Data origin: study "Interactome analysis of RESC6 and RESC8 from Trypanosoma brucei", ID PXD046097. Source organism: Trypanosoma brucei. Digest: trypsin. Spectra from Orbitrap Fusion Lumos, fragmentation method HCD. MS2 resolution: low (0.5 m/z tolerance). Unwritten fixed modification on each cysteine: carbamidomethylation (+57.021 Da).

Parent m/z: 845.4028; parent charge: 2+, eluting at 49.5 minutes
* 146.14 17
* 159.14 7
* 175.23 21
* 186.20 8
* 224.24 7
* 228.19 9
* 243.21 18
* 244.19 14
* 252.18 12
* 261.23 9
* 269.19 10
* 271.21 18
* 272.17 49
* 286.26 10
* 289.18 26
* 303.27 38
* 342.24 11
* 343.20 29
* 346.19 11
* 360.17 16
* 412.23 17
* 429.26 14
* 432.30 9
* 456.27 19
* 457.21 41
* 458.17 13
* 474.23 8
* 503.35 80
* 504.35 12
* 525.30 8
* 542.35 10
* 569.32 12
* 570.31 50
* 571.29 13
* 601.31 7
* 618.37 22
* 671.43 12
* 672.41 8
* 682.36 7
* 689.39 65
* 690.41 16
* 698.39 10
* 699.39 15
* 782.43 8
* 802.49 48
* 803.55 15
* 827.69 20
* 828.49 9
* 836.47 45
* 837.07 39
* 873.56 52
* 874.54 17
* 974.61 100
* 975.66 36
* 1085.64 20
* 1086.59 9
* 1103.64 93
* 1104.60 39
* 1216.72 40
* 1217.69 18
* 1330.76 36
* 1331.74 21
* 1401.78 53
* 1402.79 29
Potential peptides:
* QCANLETAIADAEQR (99%)
Modifications: only the fixed ones
Monoisotopic mass: 1688.7788 Da
Intensity explained: 83%
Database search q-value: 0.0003
Neutral mass: 1688.791 Da
Peak assignments: {"y1": 175.23, "a2": 261.23, "b2-H2O": 271.21, "b2-NH3": 272.17, "y2-NH3": 286.26, "b2": 289.18, "y2": 303.27, "b3-H2O": 342.24, "b3-NH3": 343.20, "b3": 360.17, "y3": 432.30, "b4-H2O": 456.27, "b4-NH3": 457.21, "b4-NH3 isotope": 458.17, "b4": 474.23, "y4": 503.35, "y4 isotope": 504.35, "b5-H2O": 569.32, "b5-NH3": 570.31, "b5-NH3 isotope": 571.29, "y5-NH3": 601.31, "y5": 618.37, "y6-H2O": 671.43, "y6": 689.39, "y6 isotope": 690.41, "b6-H2O": 698.39, "b6-NH3": 699.39, "y7": 802.49, "y7 isotope": 803.55, "precursor-H2O++": 836.47, "y8": 873.56, "y8 isotope": 874.54, "y9": 974.61, "y9 isotope": 975.66, "y10-H2O": 1085.64, "y10": 1103.64, "y10 isotope": 1104.60, "y11": 1216.72, "y11 isotope": 1217.69, "y12": 1330.76, "y12 isotope": 1331.74, "y13": 1401.78, "y13 isotope": 1402.79}